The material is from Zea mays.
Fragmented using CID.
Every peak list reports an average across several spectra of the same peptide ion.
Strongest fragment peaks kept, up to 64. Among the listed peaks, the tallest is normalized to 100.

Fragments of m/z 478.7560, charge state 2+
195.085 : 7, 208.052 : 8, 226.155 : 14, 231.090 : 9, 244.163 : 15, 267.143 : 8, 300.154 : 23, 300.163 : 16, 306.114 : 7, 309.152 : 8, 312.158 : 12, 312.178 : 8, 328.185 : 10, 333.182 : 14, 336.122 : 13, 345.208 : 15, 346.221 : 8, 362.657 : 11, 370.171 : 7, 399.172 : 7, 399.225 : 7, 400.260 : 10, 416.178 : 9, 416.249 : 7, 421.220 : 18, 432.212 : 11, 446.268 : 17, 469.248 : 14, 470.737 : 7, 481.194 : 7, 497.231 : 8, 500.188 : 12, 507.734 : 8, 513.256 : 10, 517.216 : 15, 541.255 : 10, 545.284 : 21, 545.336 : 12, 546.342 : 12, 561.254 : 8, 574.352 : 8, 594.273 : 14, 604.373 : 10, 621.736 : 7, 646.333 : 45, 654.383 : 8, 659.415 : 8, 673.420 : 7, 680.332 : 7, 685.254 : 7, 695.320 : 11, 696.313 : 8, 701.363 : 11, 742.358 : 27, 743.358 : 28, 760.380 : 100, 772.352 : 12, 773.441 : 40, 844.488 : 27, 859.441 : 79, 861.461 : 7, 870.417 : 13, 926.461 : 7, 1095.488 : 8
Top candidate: PVNTEATPK
Posterior probability: 0.99
Other candidates: none
Modified residues: none
Chemical formula: C41H69N11O15
Monoisotopic mass: 955.4975 Da
Matched intensity: 42%
Bonds covered: 7 of 8
Taxon: Zea mays
Marked peaks:
226.155  y2-H2O
244.163  y2
328.185  y3-NH3
345.208  y3
416.178  internal NTEA
416.249  y4
421.220  y8-H2O 2+
513.256  a5
541.255  b5
545.284  y5
646.333  y6
695.320  b7-H2O
696.313  b7-NH3
742.358  y7-H2O
760.380  y7
859.441  y8